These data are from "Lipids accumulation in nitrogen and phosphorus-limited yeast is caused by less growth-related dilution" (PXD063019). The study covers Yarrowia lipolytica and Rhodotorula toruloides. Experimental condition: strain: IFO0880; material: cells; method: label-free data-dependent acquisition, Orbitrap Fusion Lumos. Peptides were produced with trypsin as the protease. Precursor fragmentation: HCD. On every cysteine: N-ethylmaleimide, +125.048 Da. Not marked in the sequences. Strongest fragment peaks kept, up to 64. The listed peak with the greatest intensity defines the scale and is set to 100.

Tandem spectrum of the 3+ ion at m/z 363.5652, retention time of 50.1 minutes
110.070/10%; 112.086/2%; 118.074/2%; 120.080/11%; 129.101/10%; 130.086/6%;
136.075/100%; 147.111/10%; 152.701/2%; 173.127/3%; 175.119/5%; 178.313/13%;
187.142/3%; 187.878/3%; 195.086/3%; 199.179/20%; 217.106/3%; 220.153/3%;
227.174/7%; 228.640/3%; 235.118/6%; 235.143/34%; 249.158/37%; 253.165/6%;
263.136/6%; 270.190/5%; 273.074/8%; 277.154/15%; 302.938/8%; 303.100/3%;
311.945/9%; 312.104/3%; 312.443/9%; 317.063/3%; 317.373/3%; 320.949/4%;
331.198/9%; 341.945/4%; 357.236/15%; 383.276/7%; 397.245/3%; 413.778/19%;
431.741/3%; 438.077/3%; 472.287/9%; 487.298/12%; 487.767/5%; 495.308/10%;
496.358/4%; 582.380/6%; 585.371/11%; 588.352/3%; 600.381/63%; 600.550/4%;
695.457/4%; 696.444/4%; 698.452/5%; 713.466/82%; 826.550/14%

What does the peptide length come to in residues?
9 amino acid residues.

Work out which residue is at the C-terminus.
K, lysine.

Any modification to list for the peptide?
No modifications to list.

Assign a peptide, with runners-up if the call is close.
VYLLLRPSK (99%)

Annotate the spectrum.
  112.086 imm. R-NH3
  129.101 y1-H2O
  130.086 y1-NH3
  136.075 imm. Y
  147.111 y1
  199.179 LL-CO internal
  227.174 LL internal
  235.143 a2
  249.158 YL-CO internal
  263.136 b2
  270.190 LR internal
  277.154 YL internal
  331.198 y3
  357.236 y6++
  383.276 LLR internal
  413.778 y7++
  487.298 y4
  495.308 y8++
  496.358 LLLR internal
  600.381 y5
  695.457 y6-H2O
  696.444 y6-NH3
  713.466 y6
  826.550 y7